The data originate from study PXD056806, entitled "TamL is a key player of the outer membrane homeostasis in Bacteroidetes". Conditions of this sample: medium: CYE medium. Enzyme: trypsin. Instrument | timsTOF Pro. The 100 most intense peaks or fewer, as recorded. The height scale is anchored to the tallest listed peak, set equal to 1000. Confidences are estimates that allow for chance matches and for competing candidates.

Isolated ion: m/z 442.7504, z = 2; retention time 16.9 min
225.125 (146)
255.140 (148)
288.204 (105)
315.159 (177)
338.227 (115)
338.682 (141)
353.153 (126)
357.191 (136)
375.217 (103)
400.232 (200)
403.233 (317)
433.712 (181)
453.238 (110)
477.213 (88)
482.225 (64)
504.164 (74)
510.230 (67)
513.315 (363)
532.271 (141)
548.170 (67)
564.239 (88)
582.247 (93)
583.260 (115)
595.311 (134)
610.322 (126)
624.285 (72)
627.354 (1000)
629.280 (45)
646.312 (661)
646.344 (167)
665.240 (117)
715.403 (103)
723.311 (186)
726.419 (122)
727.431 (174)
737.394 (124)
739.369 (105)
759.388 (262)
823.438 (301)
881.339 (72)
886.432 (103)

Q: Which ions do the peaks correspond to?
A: 400.232: y3, 513.315: y4, 627.354: y5, 726.419: y6, 610.322: y5-NH3, 595.311: b6-H2O

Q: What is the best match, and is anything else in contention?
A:
* ASVNIQPR | 98%

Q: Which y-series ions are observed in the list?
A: y3, y4, y5 and y6.

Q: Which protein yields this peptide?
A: Alpha-2-macroglobulin domain protein (SAMN05444388_101405, A0A1M5GGP9), residues 851 to 858; number of other genes with the same peptide: 1.